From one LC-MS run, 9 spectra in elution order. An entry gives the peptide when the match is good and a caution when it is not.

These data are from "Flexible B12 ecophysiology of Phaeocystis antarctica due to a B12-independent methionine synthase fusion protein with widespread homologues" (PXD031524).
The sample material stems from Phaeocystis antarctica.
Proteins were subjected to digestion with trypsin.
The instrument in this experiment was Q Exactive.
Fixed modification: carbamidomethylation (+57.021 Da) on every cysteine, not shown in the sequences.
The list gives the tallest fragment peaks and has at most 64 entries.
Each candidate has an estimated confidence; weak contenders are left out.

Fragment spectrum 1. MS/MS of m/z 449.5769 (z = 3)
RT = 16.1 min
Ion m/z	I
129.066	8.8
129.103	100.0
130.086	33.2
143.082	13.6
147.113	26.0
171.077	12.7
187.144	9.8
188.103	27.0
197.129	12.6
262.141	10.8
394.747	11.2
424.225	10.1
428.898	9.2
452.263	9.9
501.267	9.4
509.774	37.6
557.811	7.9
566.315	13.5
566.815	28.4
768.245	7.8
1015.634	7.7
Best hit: NTLDDEK[Trimethyl]VKDK
Reliability: 45%
Alternative assignments: NTLDDEKVK[Trimethyl]DK - 45%; something else - 10%
Fragment assignments, taking the likeliest candidate: 147.11 (y1) | 262.14 (y2) | 394.75 (y6++) | 452.26 (y7++) | 509.77 (y8++) | 566.32 (y9++) | 129.10 (y1-H2O) | 130.09 (y1-NH3) | 501.27 (y8-NH3++) | 557.81 (y9-NH3++) | 188.10 (a2)

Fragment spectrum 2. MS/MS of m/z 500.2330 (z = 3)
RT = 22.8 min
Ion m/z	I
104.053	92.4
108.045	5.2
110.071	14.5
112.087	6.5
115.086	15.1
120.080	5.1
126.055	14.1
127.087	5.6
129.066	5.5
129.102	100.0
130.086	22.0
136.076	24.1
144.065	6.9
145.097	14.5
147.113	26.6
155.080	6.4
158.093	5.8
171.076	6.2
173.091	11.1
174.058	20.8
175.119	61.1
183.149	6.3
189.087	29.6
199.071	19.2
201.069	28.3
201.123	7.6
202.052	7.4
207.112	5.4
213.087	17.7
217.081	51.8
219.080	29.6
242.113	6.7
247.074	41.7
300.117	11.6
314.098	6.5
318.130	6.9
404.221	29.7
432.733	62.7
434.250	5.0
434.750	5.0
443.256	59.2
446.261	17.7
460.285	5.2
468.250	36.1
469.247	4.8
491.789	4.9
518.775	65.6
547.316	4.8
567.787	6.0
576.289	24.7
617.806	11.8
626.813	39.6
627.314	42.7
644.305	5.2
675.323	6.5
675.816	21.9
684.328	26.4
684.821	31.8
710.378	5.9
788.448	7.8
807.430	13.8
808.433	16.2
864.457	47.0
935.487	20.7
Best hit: MDTDTAGPYSK[Dimethyl]ER
Reliability: 90%
Alternative assignments: none close
Elemental formula: C62H99N17O24S
Share of listed intensity explained: 69%
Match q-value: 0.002
Fragment assignments: 175.12 (y1) | 460.29 (y3) | 547.32 (y4) | 710.38 (y5) | 807.43 (y6) | 404.22 (y6++) | 864.46 (y7) | 432.73 (y7++) | 935.49 (y8) | 468.25 (y8++) | 518.78 (y9++) | 576.29 (y10++) | 626.81 (y11++) | 684.33 (y12++) | 247.07 (b2) | 158.09 (y1-NH3) | 443.26 (y3-NH3) | 617.81 (y11-H2O++) | 675.32 (y12-H2O++) | 675.82 (y12-NH3++) | 219.08 (a2) | 127.09 (int. GP-CO) | 129.07 (int. AG) | 145.10 (int. TA-CO) | 155.08 (int. GP) | 173.09 (int. TA) | 189.09 (int. DT-CO) | 199.07 (int. DT-H2O) | 217.08 (int. DT) | 300.12 (int. TDT-H2O) | 318.13 (int. TDT) | 104.05 (immonium M) | 112.09 (immonium R-NH3) | 136.08 (immonium Y) | 627.31 (y11++ M+1)

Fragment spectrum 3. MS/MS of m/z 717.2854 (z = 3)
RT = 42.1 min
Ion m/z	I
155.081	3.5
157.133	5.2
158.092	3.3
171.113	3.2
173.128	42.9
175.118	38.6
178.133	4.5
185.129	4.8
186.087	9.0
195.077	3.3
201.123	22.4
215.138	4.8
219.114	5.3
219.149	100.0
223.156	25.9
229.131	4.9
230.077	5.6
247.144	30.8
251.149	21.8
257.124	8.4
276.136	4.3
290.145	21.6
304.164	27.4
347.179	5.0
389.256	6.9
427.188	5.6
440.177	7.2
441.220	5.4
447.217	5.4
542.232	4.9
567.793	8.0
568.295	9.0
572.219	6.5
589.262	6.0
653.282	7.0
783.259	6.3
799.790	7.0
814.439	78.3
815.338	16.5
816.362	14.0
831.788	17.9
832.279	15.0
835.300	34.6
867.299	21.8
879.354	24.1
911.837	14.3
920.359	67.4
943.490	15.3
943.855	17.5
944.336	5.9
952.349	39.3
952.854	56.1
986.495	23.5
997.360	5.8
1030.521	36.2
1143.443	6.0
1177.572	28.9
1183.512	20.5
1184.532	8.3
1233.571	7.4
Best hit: FVGLACDEDNQPEM[Oxidation]SEDR plus a sodium ion in place of a proton (+21.982 Da), site not determined
Reliability: 40%
Alternative assignments: something else - 60%
Fragment assignments: 175.12 (y1) | 290.15 (y2) | 879.35 (y7) | 440.18 (y7++) | 831.79 (y13++) | 867.30 (y14++) | 952.35 (y16++) | 247.14 (b2) | 304.16 (b3) | 1143.44 (b10) | 158.09 (y1-NH3) | 835.30 (y14-CH4SO++) | 920.36 (y16-CH4SO++) | 943.86 (y16-NH3++) | 229.13 (b2-H2O) | 219.15 (a2) | 952.85 (y16++ M+1)

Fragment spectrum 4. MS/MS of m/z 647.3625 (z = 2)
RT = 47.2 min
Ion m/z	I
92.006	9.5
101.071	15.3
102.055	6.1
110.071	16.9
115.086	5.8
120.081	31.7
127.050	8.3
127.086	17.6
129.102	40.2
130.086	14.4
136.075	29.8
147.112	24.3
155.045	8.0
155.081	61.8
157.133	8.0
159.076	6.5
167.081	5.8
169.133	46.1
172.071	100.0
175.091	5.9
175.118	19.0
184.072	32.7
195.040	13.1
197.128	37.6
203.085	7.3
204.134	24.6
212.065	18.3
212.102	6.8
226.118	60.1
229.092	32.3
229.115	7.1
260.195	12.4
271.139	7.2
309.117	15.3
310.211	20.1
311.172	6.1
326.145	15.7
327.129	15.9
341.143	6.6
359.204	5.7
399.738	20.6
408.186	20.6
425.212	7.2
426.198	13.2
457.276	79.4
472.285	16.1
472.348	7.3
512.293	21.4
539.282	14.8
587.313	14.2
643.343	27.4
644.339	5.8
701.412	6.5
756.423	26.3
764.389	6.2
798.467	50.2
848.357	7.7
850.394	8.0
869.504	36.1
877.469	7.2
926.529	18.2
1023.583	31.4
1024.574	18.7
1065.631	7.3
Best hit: no confident match

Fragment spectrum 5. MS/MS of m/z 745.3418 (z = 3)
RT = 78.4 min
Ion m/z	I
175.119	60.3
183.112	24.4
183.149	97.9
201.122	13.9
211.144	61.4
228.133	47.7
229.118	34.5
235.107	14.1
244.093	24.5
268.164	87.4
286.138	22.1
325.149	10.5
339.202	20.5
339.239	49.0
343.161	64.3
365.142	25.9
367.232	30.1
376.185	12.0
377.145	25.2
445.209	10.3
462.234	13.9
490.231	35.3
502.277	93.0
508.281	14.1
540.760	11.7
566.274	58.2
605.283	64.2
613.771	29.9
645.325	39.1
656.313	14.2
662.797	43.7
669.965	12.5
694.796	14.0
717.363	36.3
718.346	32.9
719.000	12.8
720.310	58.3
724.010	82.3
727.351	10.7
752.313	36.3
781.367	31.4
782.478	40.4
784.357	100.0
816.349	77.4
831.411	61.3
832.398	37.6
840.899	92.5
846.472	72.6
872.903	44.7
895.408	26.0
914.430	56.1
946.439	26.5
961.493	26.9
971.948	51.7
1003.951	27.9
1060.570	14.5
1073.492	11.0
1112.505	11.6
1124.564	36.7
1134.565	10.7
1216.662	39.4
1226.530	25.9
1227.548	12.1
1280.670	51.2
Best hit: GGLDFLKDDENINSQPFM[Oxidation]R and a sodium ion in place of a proton (+21.982 Da), position not fixed by the fragments
Reliability: 85%
Alternative assignments: GGLDFLKDDENINSQP[Oxidation]FMR with a sodium ion in place of a proton (+21.982 Da); the site is not settled - 5%
Fragment assignments, taking the likeliest candidate: 175.12 (y1) | 566.27 (y4) | 781.37 (y6) | 895.41 (y7) | 694.80 (y11++) | 752.31 (y12++) | 816.35 (y13++) | 872.90 (y14++) | 946.44 (y15++) | 1003.95 (y16++) | 228.13 (b3) | 343.16 (b4) | 490.23 (b5) | 1226.53 (b11) | 613.77 (b11++) | 502.28 (y4-CH4SO) | 831.41 (y7-CH4SO) | 662.80 (y11-CH4SO++) | 720.31 (y12-CH4SO++) | 784.36 (y13-CH4SO++) | 840.90 (y14-CH4SO++) | 914.43 (y15-CH4SO++) | 971.95 (y16-CH4SO++) | 325.15 (b4-H2O) | 462.23 (a5) | 724.01 (precursor-CH4SO+++) | 286.14 (int. GLD) | 376.19 (int. LDF)

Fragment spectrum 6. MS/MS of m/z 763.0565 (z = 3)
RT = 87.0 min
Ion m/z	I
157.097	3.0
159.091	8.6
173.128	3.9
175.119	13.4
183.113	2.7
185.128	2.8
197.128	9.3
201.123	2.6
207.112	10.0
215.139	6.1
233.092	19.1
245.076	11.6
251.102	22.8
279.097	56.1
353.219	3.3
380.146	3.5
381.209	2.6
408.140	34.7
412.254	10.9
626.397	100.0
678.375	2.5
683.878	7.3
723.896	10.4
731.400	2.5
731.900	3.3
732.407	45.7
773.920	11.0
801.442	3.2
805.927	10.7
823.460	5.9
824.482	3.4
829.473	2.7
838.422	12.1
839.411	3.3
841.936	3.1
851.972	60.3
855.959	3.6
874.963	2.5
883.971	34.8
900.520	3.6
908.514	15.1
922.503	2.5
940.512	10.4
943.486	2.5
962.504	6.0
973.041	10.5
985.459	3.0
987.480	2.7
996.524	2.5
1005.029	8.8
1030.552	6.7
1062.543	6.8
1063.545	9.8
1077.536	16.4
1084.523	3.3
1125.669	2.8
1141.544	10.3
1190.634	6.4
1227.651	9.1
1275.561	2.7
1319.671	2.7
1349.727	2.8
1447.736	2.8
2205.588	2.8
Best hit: YDEIGVM[Oxidation]PPLGRW[Oxidation]DPLQIR
Reliability: 70%
Alternative assignments: something else - 30%
Fragment assignments: 175.12 (y1) | 626.40 (y5) | 683.88 (y11++) | 732.41 (y12++) | 805.93 (y13++) | 883.97 (y15++) | 940.51 (y16++) | 1005.03 (y17++) | 1062.54 (y18++) | 279.10 (b2) | 408.14 (b3) | 1349.73 (y11-NH3) | 723.90 (y12-NH3++) | 851.97 (y15-CH4SO++) | 874.96 (y15-H2O++) | 908.51 (y16-CH4SO++) | 973.04 (y17-CH4SO++) | 996.52 (y17-NH3++) | 1030.55 (y18-CH4SO++) | 251.10 (a2) | 380.15 (a3) | 157.10 (int. GV) | 245.08 (int. DE) | 159.09 (immonium W)

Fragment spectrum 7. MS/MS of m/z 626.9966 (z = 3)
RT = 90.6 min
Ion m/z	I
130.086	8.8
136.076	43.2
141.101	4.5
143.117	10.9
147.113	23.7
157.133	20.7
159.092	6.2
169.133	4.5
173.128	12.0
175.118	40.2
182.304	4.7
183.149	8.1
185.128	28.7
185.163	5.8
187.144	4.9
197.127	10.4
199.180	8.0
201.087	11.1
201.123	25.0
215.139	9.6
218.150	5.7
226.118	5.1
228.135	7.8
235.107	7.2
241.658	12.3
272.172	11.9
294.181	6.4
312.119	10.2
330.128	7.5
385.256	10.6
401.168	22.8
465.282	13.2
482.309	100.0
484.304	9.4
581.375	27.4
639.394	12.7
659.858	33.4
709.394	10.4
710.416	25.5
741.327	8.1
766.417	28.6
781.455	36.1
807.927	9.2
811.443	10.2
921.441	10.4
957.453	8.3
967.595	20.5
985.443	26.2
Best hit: unknown

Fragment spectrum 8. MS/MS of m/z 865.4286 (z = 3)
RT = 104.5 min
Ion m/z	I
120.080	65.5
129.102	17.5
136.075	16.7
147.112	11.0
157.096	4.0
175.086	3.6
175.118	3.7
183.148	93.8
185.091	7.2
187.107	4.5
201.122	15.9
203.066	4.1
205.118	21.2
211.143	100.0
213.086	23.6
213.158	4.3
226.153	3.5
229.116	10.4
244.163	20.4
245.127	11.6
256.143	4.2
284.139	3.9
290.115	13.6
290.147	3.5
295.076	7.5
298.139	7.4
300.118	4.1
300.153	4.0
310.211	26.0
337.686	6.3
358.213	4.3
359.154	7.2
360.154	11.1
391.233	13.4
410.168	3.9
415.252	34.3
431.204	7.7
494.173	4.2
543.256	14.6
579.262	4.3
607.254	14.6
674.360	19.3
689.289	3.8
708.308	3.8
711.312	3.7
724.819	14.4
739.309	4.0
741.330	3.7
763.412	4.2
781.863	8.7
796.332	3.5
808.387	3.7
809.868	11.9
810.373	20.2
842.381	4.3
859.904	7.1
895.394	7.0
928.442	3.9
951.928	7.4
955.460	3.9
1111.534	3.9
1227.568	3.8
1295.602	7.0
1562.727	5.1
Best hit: AAMM[Dioxidation]GITGM[Oxidation]ITHNALGVDSLFPIVS
Reliability: 20%
Alternative assignments: AAM[Dioxidation]MGITGM[Oxidation]ITHNALGVDSLFPIVS - 15%; something else - 65%
Fragment assignments, taking the likeliest candidate: 205.12 (y2) | 415.25 (y4) | 494.17 (b5) | 607.25 (b6) | 708.31 (b7) | 689.29 (b13++) | 724.82 (b14++) | 809.87 (b16++) | 187.11 (y2-H2O) | 951.93 (b19-NH3++) | 579.26 (a6) | 310.21 (int. PIV) | 358.21 (int. LFP) | 359.15 (int. GVDS) | 120.08 (immonium F) | 810.37 (b16++ M+1)

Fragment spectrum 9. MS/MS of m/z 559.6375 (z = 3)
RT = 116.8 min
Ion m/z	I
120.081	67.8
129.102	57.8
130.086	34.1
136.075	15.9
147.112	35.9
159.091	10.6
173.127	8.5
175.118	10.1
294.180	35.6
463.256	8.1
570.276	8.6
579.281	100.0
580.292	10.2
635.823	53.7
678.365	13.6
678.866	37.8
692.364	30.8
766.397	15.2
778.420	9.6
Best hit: ERGEDK[Trimethyl]WVDLIFK
Reliability: 35%
Alternative assignments: something else - 65%
Fragment assignments: 147.11 (y1) | 294.18 (y2) | 579.28 (b9++) | 635.82 (b10++) | 692.36 (b11++) | 129.10 (y1-H2O) | 130.09 (y1-NH3) | 570.28 (b9-H2O++) | 120.08 (immonium F) | 159.09 (immonium W)